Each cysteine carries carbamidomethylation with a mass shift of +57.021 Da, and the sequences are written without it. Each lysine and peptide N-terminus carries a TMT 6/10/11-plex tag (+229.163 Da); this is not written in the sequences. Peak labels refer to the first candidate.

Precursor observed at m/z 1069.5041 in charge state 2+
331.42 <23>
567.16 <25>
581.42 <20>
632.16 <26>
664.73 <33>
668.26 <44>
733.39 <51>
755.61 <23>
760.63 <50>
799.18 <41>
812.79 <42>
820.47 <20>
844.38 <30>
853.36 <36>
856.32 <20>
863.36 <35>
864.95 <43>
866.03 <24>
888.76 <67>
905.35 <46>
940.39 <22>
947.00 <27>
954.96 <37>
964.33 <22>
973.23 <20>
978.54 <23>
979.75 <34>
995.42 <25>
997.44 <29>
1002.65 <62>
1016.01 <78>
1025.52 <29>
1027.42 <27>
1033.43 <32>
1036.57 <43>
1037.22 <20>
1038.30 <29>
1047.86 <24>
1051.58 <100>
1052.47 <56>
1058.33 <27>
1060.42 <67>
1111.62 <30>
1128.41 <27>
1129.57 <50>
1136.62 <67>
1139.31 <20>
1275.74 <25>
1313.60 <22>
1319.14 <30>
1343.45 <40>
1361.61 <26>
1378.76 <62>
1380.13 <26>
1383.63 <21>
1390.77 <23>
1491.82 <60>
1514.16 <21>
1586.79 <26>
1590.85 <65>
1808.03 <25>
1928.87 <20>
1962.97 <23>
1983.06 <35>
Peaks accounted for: 863.36 is y8, 1136.62 is y11 +GSE, 1378.76 is y13 +QN, 1491.82 is y14 +I, 760.63 is b4, 888.76 is b5 +Q, 1002.65 is b6 +N, 1275.74 is b9 +GSE, 1590.85 is b12 +SEV, 1060.42 is parent-18^2
Candidate: CQEIQNGSESEVSASQR
Confidence: fairly high, 90%
Mods: only the fixed ones
Chemical formula: C81[13C]4H141N26[15N]O35S
Precursor error: +1.3 ppm
Matched intensity: 25%
Backbone bonds with an ion: 6 of 16
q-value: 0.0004
Protein: Protein SGT1 homolog (Sugt1, Q9CX34)
Observed mass: 2136.994 Da
Residues whose order the peaks leave open: C1-E3, G7-E9, S10-V12, S13-R17

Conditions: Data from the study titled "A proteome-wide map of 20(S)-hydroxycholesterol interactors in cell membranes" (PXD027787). Organism(s): Mus musculus. Conditions of this sample: strain: NIH3T3; material: cell lysate; extract: biotinylated 20(S)-hydroxycholesterol probe pulldown; method: TMT10plex labelling, real-time search. Protein digestion was performed with trypsin. The peptide ions were fragmented by CID. The fragment scans are low resolution (about ±0.5 m/z).